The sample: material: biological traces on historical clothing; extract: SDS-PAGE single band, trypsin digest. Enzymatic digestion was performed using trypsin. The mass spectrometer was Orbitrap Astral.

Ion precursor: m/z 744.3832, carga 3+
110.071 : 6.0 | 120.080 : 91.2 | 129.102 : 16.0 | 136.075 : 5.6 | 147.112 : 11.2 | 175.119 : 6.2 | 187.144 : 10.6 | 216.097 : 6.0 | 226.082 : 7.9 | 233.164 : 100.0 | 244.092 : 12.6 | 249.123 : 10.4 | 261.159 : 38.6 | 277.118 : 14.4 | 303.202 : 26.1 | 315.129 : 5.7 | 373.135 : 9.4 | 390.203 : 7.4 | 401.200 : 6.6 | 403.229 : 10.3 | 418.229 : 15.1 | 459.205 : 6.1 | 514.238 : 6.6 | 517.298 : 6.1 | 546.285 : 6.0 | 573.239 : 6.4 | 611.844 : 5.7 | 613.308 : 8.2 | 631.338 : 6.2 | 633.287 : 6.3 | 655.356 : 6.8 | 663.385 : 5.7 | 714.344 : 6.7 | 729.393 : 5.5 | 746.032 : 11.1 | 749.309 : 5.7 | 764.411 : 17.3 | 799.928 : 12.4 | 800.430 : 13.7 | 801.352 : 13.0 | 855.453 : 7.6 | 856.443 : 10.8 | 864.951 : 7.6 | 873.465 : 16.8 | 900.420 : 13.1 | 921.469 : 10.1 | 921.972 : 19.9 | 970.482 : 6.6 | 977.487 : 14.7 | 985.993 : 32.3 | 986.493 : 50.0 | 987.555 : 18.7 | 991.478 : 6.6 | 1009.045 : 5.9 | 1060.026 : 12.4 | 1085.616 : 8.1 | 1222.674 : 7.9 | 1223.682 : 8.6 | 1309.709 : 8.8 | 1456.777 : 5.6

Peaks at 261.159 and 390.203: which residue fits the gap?
The separation is 129.044, consistent with glutamate (E) at residue mass 129.043.

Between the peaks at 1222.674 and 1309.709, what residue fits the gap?
With a residue mass of 87.032, serine (S) matches the gap of 87.035.

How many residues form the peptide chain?
The peptide has 20 residues.

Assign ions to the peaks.
147.112: y1 | 303.202: y3 | 418.229: y4 | 517.298: y5 | 631.338: y6 | 873.465: y8 | 1085.616: y10 | 1222.674: y11 | 611.844: y11++ | 1309.709: y12 | 655.356: y12++ | 1456.777: y13 | 764.411: y14++ | 799.928: y15++ | 921.469: y17++ | 985.993: y18++ | 261.159: b2 | 390.203: b3 | 633.287: b5 | 129.102: y1-H2O | 401.200: y4-NH3 | 855.453: y8-H2O | 856.443: y8-NH3 | 977.487: y18-NH3++ | 233.164: a2 | 216.097: EN-CO internal | 226.082: EN-H2O internal | 244.092: EN internal | 249.123: FE-CO internal | 277.118: FE internal | 315.129: NEA internal | 373.135: ENE internal | 110.071: immonium H | 120.080: immonium F | 800.430: y15++ isotope | 921.972: y17++ isotope | 986.493: y18++ isotope | 1223.682: y11 isotope

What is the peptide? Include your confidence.
LFENEAAFSHVIELNVDGVK, probability 99%

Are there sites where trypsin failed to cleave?
It has none.

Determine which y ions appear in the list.
y1, y3, y4, y5, y6, y8, y10, y11, y12, y13, y14, y15, y17 and y18.